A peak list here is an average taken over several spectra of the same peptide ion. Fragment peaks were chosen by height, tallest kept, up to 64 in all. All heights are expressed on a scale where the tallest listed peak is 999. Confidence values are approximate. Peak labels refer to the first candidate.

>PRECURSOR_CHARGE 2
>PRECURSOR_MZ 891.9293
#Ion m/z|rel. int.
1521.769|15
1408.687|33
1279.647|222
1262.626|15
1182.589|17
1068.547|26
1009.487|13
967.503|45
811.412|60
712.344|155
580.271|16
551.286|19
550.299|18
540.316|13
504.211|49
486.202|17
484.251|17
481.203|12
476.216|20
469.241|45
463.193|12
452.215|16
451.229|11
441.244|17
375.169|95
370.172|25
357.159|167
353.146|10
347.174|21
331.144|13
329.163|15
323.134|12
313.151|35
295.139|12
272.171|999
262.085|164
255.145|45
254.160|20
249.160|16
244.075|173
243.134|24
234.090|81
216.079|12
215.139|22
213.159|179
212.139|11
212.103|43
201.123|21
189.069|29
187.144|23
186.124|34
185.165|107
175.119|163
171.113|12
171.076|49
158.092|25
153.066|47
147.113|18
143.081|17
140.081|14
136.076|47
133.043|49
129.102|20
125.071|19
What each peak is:
133.043,a1
158.092,y1-NH3
175.119,y1
187.144,internal TI-CO
212.103,internal PN
215.139,internal TI
234.090,a2
243.134,internal IE
244.075,b2-H2O
254.160,y2-H2O
255.145,y2-NH3
262.085,b2
272.171,y2
295.139,internal PNT-H2O
313.151,internal PNT
347.174,a3
357.159,b3-H2O
370.172,y3-NH3
375.169,b3
469.241,internal PNTGV
476.216,a4
484.251,y4
486.202,b4-H2O
504.211,b4
712.344,y6
811.412,y7
967.503,y9
1068.547,y10
1182.589,y11
1262.626,y12-NH3
1279.647,y12
1408.687,y13
1521.769,y14
Plausible peptides:
1) C[Carbamidomethyl]TIEPNTGVVPMPDPR, confident
PTMs: carbamidomethylation on C1; Chemical formula: C75H123N21O25S2; Explained intensity: 77%; Taxon: Escherichia coli; Order not fixed by the main ion series: C1-T2, G8-V9, P11-M12, P13-D14

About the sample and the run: The sample under study is from Escherichia coli. The technique used to fragment the peptides was HCD.